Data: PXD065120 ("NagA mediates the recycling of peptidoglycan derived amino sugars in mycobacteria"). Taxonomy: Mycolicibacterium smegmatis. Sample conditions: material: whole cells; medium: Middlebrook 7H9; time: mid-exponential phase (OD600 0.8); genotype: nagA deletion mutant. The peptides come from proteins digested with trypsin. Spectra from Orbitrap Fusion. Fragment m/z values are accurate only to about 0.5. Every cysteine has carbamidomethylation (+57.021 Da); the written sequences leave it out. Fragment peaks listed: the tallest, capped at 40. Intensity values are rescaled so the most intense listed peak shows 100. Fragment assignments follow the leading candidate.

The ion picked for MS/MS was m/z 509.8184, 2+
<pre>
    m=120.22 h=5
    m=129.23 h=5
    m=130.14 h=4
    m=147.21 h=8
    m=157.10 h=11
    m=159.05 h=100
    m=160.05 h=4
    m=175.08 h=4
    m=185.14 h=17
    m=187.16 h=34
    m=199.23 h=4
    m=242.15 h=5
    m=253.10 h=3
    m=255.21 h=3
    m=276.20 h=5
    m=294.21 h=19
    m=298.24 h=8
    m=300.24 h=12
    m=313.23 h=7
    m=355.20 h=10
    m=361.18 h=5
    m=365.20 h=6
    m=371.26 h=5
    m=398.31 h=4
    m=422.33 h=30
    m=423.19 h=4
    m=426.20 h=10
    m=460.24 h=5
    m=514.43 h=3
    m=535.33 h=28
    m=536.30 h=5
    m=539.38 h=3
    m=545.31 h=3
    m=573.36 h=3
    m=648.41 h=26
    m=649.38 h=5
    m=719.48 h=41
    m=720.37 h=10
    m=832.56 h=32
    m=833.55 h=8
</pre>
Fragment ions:
imm F	120.22
y1-H2O	129.23
y1	147.21
a2	159.05
b2	187.16
y2-H2O	276.20
y2	294.21
b3	300.24
y3	365.20
b4	371.26
y4	422.33
y4 13C	423.19
y5	535.33
y5 13C	536.30
y6	648.41
y6 13C	649.38
y7	719.48
y7 13C	720.37
y8	832.56
y8 13C	833.55
Suggested sequence: SVIAILGAFK (firm, 99%)
Modifications: none | Chemical formula: C49H83N11O12 | Calculated mass: 1017.6223 Da | Explained intensity: 77% | Backbone bonds with an ion: 8 of 9 | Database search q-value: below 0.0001 | Neutral mass: 1017.622 Da